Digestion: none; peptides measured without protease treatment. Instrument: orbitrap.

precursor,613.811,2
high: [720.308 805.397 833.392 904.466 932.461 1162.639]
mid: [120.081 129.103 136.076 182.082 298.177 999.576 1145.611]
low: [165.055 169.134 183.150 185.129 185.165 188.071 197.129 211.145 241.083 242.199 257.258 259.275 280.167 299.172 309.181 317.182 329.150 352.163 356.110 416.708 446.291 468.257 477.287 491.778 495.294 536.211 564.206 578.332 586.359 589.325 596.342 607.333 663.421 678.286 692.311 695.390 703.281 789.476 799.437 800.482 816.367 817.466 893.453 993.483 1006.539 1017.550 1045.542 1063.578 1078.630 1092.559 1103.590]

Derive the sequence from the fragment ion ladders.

For precursor m/z 613.811 and charge 2+: neutral mass 1225.607 Da.

y series | from C-terminus | start H2O + H+ (19.018):
y1 182.082: +163.064 = Y
y 663.421: +481.339 = a gap, not read here
y 800.482: +137.061 = H
Taking the last y ion from MH+ leaves 426.13 = a gap, not read here

b series, N-terminal end first, starting from the mass of a proton (1.007):
b2 241.083: +240.076 = a gap that could be C + H
b3 356.110: +115.027 = D
b5 564.206: +208.096 = a gap that could be A + H
b6 720.308: +156.102 = R
b7 833.392: +113.084 = L/I
b8 932.461: +99.069 = V
b9 1045.542: +113.081 = L/I
From the final b ion to the full peptide (MH+, water subtracted): 163.06 = Y

Across the two ladders, b 356.110 to the complement of y 800.482: 71.03 = A

These singly charged ions give only part of the sequence: [gap 240.076]DAHRLVLY. L stands for leucine or isoleucine, which have the same mass.

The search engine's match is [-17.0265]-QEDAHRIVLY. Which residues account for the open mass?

[-17.0265]-QE weighs 240.075, for the gap of 240.076.
Calculated mass 1225.609 Da; observed 1225.607 Da.

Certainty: 0.99
Marked peaks:
y1: 182.082
y5: 663.421
y6: 800.482
b2: 241.083
b3: 356.110
b5: 564.206
b6: 720.308
b7: 833.392
b8: 932.461
b9: 1045.542
b6-NH3: 703.281
b7-NH3: 816.367
a5: 536.211
a6: 692.311
a7: 805.397
a8: 904.466
a9: 1017.550
imm Y: 136.076